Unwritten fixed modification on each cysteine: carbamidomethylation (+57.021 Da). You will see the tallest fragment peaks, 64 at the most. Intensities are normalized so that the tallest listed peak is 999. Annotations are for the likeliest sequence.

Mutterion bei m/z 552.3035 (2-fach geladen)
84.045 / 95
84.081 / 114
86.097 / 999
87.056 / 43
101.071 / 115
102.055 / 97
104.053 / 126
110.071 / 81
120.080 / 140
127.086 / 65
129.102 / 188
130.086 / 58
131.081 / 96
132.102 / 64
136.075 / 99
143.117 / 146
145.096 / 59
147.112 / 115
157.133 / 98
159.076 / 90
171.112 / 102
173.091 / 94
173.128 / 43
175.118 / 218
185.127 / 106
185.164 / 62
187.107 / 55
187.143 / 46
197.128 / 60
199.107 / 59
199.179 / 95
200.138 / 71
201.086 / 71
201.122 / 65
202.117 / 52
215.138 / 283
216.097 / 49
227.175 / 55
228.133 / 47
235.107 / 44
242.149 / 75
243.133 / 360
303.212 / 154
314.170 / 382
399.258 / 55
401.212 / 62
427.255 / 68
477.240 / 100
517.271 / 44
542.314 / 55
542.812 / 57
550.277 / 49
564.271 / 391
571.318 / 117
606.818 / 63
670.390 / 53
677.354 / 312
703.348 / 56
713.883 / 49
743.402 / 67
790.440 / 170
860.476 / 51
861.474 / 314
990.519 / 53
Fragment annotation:
* 86.097 = Imm-L/I
* 564.271 = y6
* 314.170 = b3
* 243.133 = b2
* 861.474 = y9
* 677.354 = y7
* 215.138 = a2
* 175.118 = y1
* 790.440 = y8
* 185.127 = int(AL)
* 477.240 = y5
* 157.133 = int(AL-28)
* 102.055 = Imm-E
* 131.081 = int(SA-28)
* 84.045 = Imm-E-18
* 199.179 = int(LL-28)
* 173.091 = int(EA-28)
* 159.076 = int(SA)
* 201.086 = int(EA)
* 427.255 = b4
* 201.122 = int(LS)
* 399.258 = a4
* 227.175 = int(LL)
* 990.519 = y10
* 216.097 = int(ASG)
* 173.128 = int(LS-28)
Candidates: {"IEALLSSASGR": 0.99}
Modified residues: none | Molecular formula: C46H82N14O17 | Error: -5.2 ppm | Intensity explained: 62% | Backbone bonds with an ion: 7 of 10 | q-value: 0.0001 | Neutral mass: 1102.592 Da | Stretches of unproven order: S7-G10

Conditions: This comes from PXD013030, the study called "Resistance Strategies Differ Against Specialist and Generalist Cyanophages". Conditions of this sample: organism: Synechococcus; treatment: cyanophage infection. For digestion, trypsin was used. Fragment spectra were generated by HCD and measured on Q Exactive.